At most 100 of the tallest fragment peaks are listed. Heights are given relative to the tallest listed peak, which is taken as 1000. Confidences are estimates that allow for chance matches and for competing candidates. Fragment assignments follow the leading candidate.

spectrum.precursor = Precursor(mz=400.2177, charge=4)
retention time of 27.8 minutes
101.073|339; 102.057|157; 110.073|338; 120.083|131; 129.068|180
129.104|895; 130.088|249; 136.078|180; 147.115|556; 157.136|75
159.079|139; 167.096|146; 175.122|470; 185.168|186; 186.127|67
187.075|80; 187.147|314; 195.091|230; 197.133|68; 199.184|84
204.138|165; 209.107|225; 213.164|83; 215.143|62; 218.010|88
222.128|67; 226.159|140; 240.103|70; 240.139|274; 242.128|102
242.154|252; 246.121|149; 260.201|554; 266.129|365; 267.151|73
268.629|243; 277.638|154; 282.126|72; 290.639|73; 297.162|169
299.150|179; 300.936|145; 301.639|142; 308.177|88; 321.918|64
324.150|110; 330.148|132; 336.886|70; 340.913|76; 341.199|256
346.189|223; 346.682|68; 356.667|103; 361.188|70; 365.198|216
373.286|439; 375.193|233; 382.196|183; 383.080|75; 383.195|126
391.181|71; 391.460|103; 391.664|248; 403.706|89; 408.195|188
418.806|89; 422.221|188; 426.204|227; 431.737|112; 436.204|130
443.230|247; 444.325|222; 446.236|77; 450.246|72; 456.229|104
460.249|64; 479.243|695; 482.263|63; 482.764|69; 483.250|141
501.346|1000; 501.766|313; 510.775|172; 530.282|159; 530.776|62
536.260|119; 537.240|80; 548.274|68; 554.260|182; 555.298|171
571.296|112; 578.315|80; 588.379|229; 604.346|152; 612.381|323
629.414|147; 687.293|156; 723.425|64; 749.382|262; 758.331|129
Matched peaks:
147.115 → y(1)
204.138 → y(2)
341.199 → y(3)
456.229 → y(4)
555.298 → y(5)
346.682 → y(6)²⁺
749.382 → y(7)
375.193 → y(7)²⁺
431.737 → y(8)²⁺
482.263 → y(9)²⁺
510.775 → y(10)²⁺
129.068 → b(1)
266.129 → b(2)
365.198 → b(3)
479.243 → b(4)
578.315 → b(5)
129.104 → y(1)-H2O
130.088 → y(1)-NH3
186.127 → y(2)-H2O
501.766 → y(10)-H2O²⁺
101.073 → a(1)
308.177 → IGH internal
110.073 → imm. H
482.764 → y(9)²⁺ 13C
Top hit: (cam)-AHVNVGTIGHVDHGK
Estimated confidence: 80%
Not ruled out: AH(cam)VNVGTIGHVDHGK, probability 10%
From protein: Elongation factor Tu (tuf, A0A1D2KGU1)

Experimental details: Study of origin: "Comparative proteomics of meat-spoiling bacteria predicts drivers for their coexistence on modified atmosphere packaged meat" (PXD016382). Experimental condition: material: bacterial cells; medium: meat simulation medium; time: exponential growth phase. The sample was digested using trypsin. Acquired on Q Exactive HF-X with HCD.